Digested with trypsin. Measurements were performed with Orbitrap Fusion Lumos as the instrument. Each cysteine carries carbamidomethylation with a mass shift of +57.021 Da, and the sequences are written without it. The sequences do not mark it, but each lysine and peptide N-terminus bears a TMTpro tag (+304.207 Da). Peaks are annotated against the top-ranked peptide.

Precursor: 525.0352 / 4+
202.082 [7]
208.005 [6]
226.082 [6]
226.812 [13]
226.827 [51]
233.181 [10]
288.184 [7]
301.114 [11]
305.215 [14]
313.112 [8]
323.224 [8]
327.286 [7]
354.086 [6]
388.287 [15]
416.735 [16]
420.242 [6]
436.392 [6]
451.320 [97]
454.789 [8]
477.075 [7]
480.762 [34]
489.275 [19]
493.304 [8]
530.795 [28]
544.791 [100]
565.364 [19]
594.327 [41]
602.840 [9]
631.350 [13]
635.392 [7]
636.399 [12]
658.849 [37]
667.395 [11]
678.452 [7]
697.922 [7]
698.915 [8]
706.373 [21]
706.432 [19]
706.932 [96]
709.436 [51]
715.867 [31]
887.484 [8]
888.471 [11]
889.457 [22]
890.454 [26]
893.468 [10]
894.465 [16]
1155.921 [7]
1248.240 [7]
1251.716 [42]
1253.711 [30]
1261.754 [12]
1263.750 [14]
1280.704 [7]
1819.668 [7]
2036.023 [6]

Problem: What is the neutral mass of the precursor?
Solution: 2096.112 Da, calculated as (m/z − 1.00728) × 4.

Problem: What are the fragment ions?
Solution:
ion	m/z
y1 +K	451.32
y3 +SE	667.40
b2(2+) +NR	288.18
b4(2+) +QE	416.74
b5(2+) +Q	480.76
b6(2+) +Q	544.79
b7(2+) +V	594.33
b8(2+) +E	658.85
b9(2+) +N	715.87
intact tag	305.22

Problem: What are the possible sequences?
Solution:
1) NRQEQQVENSEK	very strong

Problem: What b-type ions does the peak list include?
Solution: b2, b4, b5, b6, b7, b8 and b9.

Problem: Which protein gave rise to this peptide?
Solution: Uncharacterized protein (Bd2726, Q6MJP4), residues 560 to 571.